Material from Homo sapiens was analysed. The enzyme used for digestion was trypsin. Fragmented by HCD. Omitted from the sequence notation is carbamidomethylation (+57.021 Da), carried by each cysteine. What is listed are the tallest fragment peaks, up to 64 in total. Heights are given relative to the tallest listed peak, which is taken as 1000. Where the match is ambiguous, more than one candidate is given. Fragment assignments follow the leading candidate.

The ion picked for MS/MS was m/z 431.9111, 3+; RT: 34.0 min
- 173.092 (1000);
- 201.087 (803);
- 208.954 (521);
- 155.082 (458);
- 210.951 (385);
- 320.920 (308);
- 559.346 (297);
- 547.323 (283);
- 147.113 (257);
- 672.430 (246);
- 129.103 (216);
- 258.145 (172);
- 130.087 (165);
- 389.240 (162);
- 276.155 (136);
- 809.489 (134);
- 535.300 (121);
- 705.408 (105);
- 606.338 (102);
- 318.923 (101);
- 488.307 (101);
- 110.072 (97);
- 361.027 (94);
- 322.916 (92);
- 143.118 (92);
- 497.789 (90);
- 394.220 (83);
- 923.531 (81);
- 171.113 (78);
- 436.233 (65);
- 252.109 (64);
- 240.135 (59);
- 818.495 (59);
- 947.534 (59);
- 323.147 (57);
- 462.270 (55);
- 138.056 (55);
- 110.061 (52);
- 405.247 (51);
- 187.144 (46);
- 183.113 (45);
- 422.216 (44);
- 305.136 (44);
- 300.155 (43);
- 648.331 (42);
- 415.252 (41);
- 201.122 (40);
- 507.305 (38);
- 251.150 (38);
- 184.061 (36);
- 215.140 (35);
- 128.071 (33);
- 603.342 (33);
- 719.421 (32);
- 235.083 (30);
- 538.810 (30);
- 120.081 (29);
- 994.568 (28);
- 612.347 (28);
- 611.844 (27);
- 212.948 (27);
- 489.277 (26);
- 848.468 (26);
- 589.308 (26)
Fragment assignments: {"110.072": "imm(H)", "129.103": "y1-H2O", "130.087": "y1-NH3", "143.118": "int VA-CO", "147.113": "y1", "171.113": "int VA", "173.092": "a2", "201.087": "b2", "251.150": "int HL", "252.109": "int NH", "258.145": "y2-H2O", "276.155": "y2", "300.155": "b3", "323.147": "int ANH", "389.240": "y3", "405.247": "y7^2", "422.216": "int VANH", "436.233": "int ANHL", "462.270": "y8^2", "488.307": "y4", "489.277": "y9-NH3^2", "497.789": "y9^2", "538.810": "y10-NH3^2", "547.323": "y10^2", "559.346": "y5", "611.844": "y11^2", "612.347": "y11^2 13C", "672.430": "y6", "809.489": "y7", "923.531": "y8", "994.568": "y9"}
Matches:
1. AEVANHLAVLEK: 99%
Precursor error: +2.0 ppm | Explained intensity: 60% | Backbone bonds with an ion: 11 of 11